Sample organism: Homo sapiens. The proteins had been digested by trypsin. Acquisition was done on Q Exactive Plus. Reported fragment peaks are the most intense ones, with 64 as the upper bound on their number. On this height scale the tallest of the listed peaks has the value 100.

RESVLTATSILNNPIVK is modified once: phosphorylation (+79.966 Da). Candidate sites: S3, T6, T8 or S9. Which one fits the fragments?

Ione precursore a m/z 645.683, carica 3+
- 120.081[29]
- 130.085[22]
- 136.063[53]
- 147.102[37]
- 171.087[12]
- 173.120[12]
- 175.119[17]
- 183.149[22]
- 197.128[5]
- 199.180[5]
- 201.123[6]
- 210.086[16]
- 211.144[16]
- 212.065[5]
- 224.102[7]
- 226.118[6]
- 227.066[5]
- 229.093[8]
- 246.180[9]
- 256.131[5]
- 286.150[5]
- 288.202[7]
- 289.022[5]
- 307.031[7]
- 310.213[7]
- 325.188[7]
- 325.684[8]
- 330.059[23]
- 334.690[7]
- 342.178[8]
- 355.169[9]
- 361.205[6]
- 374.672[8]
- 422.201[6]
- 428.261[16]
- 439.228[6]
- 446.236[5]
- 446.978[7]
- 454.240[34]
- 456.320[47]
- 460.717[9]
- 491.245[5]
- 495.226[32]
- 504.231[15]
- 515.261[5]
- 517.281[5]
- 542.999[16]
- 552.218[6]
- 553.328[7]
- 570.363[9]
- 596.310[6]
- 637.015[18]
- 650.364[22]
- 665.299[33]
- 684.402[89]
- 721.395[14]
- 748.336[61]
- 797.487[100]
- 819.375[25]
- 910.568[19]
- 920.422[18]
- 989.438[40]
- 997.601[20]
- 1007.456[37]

The site that agrees with b4 at 552.218 and b5 at 665.299 is S3 and not T6. With the modification on S3 there is a fit to b4 at 552.218 and b5 at 665.299; with it on T8 there is not. S3, not S9, is consistent with b4 at 552.218, b5 at 665.299 and y9 at 997.601. The answer is S3, corresponding to RES[+79.9663]VLTATSILNNPIVK.

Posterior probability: 99%
Interpreted peaks: 246.180: y2 +VK, 456.320: y4 +PI, 570.363: y5 +N, 684.402: y6 +N, 797.487: y7 +L, 910.568: y8 +I, 997.601: y9 +S, 286.150: b2 +RE, 552.218: b4 +S[+79.9663]V, 665.299: b5 +L, 130.085: y1-NH3, 553.328: y5-NH3, 355.169: b3-H3PO4, 454.240: b4-H3PO4, 748.336: b6-H2O, 334.690: b6-H3PO4²⁺, 374.672: b6-H2O²⁺, 819.375: b7-H2O, 920.422: b8-H2O, 460.717: b8-H2O²⁺, 1007.456: b9-H2O, 504.231: b9-H2O²⁺, 183.149: int PI-CO, 201.123: int SI, 211.144: int PI, 229.093: int NN, 310.213: int PIV, 325.188: int NPI, 342.178: int LNN, 439.228: int LNNP